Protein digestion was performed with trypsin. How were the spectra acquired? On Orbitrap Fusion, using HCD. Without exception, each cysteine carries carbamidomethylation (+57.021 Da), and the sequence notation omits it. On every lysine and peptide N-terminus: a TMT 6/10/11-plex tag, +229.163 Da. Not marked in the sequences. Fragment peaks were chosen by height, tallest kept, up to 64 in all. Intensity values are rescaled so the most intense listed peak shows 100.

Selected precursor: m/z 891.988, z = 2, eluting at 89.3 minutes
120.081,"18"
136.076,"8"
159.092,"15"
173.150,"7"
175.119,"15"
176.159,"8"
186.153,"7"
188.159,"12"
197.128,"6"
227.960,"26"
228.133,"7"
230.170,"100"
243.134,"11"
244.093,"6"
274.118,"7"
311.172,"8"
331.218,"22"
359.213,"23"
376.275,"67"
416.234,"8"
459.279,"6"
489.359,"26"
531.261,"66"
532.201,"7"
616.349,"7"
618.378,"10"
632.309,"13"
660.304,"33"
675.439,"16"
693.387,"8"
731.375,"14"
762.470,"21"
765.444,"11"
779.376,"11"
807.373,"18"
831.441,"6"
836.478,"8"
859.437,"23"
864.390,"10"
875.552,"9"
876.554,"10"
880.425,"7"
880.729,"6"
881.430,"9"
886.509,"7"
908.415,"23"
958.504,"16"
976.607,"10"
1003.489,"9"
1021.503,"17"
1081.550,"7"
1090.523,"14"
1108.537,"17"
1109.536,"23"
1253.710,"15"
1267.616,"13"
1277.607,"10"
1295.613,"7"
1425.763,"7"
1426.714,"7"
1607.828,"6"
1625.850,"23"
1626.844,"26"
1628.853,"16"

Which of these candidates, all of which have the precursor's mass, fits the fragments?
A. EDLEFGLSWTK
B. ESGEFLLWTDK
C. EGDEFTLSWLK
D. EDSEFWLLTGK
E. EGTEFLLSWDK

(C)

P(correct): 99%
Fragment annotation:
  230.170 intact tag
  376.275 y1+
  531.261 b3+
  660.304 b4+
  489.359 y2+
  359.213 b1+
  1109.536 b8+ isotope
  908.415 b6+
  331.218 a1+
  762.470 y4+
  807.373 b5+
  120.081 Imm-F
  1108.537 b8+
  1021.503 b7+
  675.439 y3+
  159.092 Imm-W
  1090.523 b8-H2O+
  632.309 a4+
  779.376 a5+
  876.554 y5+ isotope
  976.607 y6+
  875.552 y5+
  1003.489 b7-H2O+
  416.234 b2+
  880.425 a6+
  274.118 int(SW)